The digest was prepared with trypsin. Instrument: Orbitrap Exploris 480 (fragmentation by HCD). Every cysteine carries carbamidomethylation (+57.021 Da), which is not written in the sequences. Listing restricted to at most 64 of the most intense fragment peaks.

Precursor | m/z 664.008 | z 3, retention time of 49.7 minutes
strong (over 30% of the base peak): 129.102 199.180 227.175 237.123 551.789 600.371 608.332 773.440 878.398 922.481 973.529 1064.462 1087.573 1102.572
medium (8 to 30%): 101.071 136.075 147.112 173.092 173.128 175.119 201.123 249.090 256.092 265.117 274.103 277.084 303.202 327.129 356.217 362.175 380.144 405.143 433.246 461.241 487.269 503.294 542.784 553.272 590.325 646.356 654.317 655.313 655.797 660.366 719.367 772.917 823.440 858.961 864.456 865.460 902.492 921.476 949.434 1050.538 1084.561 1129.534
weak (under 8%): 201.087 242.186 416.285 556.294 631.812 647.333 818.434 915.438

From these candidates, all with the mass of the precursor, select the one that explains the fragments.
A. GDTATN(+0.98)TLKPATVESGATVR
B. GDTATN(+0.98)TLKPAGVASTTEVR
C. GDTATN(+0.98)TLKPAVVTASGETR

A, which is GDTATN(+0.98)TLKPATVESGATVR.

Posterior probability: 95%
Fragment matches: y1 at 175.119; y5 at 503.294; y6 at 590.325; y7 at 719.367; y8 at 818.434; y11 at 1087.573; y12++ at 608.332; y15++ at 772.917; y16++ at 823.440; y17++ at 858.961; b3 at 274.103; b3-H2O at 256.092; b4-H2O at 327.129